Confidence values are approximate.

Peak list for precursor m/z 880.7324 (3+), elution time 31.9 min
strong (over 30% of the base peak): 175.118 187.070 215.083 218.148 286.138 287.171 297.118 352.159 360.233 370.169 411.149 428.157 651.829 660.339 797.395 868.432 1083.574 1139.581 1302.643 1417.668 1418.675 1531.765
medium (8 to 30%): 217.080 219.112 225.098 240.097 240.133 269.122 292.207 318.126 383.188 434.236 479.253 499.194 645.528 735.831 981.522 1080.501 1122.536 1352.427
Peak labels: y1 at 175.118; b2 at 187.070; internal ES at 217.080; internal AF at 219.112; b3-H2O at 240.097; b4-H2O at 297.118; internal SET at 318.126; y3 at 360.233; b5-H2O at 428.157; b6-H2O at 499.194; y12^2+ at 651.829; y6 at 660.339; y7 at 797.395; y8 at 868.432; y9 at 981.522; y11 at 1139.581; y12 at 1302.643; y13 at 1417.668; y13 iso1 at 1418.675
Matches:
1. EGAGMAFESETIDYGTIAHNADGKR (strong, 90%)
Mods: none
Elemental formula: C111H170N32O41S
Calculated monoisotopic mass: 2639.1922 Da
Error: -6.4 ppm
Share of listed intensity explained: 60%
Protein: DUF1573 domain-containing protein (Fjoh_1722, A5FJ62)
Specificity: one end was not made by the enzyme
Residues whose order the peaks leave open: E1-G2, A3-I12, G15-T16, N20-D22, G23-K24

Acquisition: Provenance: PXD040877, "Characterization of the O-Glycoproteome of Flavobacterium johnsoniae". Species of origin: Flavobacterium johnsoniae UW101. Sample conditions: strain: UW101; material: soluble fraction; extract: SDS-PAGE gel bands, trypsin digest. Digestion enzyme: trypsin. Instrument = Orbitrap Fusion Lumos.